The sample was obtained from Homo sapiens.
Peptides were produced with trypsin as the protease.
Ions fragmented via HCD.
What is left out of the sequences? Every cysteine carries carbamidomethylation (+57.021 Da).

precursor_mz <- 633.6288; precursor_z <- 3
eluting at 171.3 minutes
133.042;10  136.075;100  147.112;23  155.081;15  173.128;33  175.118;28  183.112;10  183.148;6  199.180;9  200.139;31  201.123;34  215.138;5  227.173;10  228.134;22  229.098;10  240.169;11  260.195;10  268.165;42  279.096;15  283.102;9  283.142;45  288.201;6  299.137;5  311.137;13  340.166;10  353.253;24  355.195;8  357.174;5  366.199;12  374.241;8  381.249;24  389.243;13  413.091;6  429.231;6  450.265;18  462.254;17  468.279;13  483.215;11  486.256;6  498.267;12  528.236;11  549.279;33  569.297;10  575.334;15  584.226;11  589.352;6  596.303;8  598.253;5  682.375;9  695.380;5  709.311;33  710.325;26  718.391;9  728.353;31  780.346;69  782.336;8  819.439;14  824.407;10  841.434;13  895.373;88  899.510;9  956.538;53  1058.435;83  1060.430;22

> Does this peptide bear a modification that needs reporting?
Yes. Modification list: deamidation on N10.

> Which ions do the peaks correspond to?
133.042 (imm C(cam)) | 136.075 (imm Y) | 173.128 (a2+) | 175.118 (y1+) | 183.112 (b2-H2O+) | 200.139 (int. NI-CO) | 201.123 (b2+) | 215.138 (int. TL) | 228.134 (int. NI) | 279.096 (int. YN(+0.98)) | 288.201 (y2+) | 389.243 (y3+) | 429.231 (b4+) | 486.256 (b5+) | 549.279 (y4+) | 596.303 (b6-H2O+) | 709.311 (y5+) | 728.353 (b7+) | 780.346 (y6+) | 824.407 (b8-NH3+) | 841.434 (b8+) | 895.373 (y7+) | 1058.435 (y8+)

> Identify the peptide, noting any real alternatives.
LSLDGQNIYN(+0.98)ACCTLR [99%]

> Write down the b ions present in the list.
b2, b4, b5, b7 and b8.

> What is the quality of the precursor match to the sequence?
The calculated m/z is 633.6294, so the error is -0.9 ppm.

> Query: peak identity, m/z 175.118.
The m/z 175.118 peak is y1+, meaning the last residue (R), charge 1+.